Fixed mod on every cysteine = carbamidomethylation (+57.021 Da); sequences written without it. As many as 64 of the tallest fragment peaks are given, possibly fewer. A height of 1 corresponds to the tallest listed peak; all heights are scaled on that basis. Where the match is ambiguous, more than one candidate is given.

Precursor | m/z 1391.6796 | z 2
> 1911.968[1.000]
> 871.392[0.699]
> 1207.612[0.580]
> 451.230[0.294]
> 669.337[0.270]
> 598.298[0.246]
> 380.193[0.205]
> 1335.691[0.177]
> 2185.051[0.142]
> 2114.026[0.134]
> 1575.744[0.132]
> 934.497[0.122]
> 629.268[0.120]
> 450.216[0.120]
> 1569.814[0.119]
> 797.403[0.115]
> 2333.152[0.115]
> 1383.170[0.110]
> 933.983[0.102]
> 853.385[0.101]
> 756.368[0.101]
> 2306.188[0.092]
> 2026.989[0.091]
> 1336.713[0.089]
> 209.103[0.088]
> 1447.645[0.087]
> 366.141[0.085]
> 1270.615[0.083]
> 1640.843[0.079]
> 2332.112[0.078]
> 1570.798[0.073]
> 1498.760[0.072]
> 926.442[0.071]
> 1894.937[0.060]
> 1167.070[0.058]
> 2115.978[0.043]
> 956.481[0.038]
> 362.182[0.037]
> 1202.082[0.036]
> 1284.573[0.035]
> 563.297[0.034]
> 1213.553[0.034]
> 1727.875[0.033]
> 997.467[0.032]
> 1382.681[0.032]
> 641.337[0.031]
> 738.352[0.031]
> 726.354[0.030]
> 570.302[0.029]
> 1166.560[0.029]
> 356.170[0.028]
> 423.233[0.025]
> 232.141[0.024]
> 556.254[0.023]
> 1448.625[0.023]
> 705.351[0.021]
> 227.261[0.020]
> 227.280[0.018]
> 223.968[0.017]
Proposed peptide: LEHAFASDPSSAAYKPLAEAYLSMGR
Confidence: confident
PTMs: none
Calculated monoisotopic mass: 2781.3432 Da
Mass error: +0.5 ppm
Explained intensity: 88%
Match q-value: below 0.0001
Order taken from the database: L1-E2, P9-S10, P16-L17, S23-M24, G25-R26
Fragment annotation: 232.14 y2 +GR, 450.22 y4 +SM, 563.30 y5 +L, 726.35 y6 +Y, 797.40 y7 +A, 926.44 y8 +E, 997.47 y9 +A, 1207.61 y11 +PL, 1335.69 y12 +K, 1498.76 y13 +Y, 1569.81 y14 +A, 1640.84 y15 +A, 1727.88 y16 +S, 1911.97 y18 +PS, 956.48 y18²⁺, 2026.99 y19 +D, 2114.03 y20 +S, 2185.05 y21 +A, 2332.11 y22 +F, 1166.56 y22²⁺, 1202.08 y23²⁺ +A, 1270.62 y24²⁺ +H, 380.19 b3 +LEH, 451.23 b4 +A, 598.30 b5 +F, 669.34 b6 +A, 756.37 b7 +S, 871.39 b8 +D, 1213.55 b12, 1284.57 b13 +A, 1447.65 b14 +Y, 1575.74 b15 +K, 2333.15 b22, 1167.07 b22²⁺, 1894.94 y18-NH3, 362.18 b3-H2O, 738.35 b7-H2O, 853.39 b8-H2O, 423.23 a4, 570.30 a5, 641.34 a6, 1382.68 prec-H2O²⁺, 1383.17 prec-NH3²⁺, 209.10 internal HA, 356.17 internal HAF

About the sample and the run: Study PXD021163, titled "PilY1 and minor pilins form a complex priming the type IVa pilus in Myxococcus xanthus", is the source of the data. Taxonomy: Myxococcus xanthus DK 1622. Sample details: strain: DK1622 derivative. Proteolytic enzyme: trypsin. Instrument | Q Exactive.